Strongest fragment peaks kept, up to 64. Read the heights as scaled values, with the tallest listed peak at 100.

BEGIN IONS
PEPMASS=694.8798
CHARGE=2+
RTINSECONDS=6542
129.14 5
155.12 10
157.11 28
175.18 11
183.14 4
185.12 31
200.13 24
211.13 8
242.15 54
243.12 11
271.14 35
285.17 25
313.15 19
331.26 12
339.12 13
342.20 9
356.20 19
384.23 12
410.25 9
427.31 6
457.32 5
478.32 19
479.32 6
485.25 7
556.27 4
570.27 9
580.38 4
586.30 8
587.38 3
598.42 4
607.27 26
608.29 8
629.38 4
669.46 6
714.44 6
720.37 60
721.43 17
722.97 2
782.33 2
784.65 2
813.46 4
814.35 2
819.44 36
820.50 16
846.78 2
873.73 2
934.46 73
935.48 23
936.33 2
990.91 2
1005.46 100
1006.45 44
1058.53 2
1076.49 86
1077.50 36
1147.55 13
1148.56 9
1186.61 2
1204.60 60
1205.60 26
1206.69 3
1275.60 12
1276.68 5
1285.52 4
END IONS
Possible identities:
#1 LAGAAADVIEFGVR (99%)
PTMs: none; Calculated monoisotopic mass: 1387.7460 Da; Backbone bonds with an ion: 12 of 13; Peptide ends: one end was not made by the enzyme
Ion assignments:
m/z 157.11: a2+ or y1-H2O+
m/z 175.18: y1+
m/z 185.12: b2+
m/z 242.15: b3+
m/z 285.17: a4+
m/z 313.15: b4+
m/z 331.26: y3+
m/z 356.20: a5+
m/z 384.23: b5+
m/z 410.25: y7++
m/z 427.31: a6+
m/z 478.32: y4+
m/z 479.32: y4+ isotope
m/z 570.27: b7+
m/z 607.27: y5+
m/z 608.29: y5+ isotope
m/z 629.38: y13-H2O++
m/z 669.46: b8+
m/z 720.37: y6+
m/z 721.43: y6+ isotope
m/z 782.33: b9+
m/z 819.44: y7+
m/z 820.50: y7+ isotope
m/z 934.46: y8+
m/z 935.48: y8+ isotope
m/z 1005.46: y9+
m/z 1006.45: y9+ isotope
m/z 1076.49: y10+
m/z 1077.50: y10+ isotope
m/z 1147.55: y11+
m/z 1148.56: y11+ isotope
m/z 1204.60: y12+
m/z 1205.60: y12+ isotope
m/z 1275.60: y13+
m/z 1276.68: y13+ isotope

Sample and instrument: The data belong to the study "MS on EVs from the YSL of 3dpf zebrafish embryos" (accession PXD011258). Sample organism: Danio rerio. enzyme=trypsin. Instrument = LTQ Orbitrap; fragmentation = HCD. MS2 resolution: low (0.5 m/z tolerance).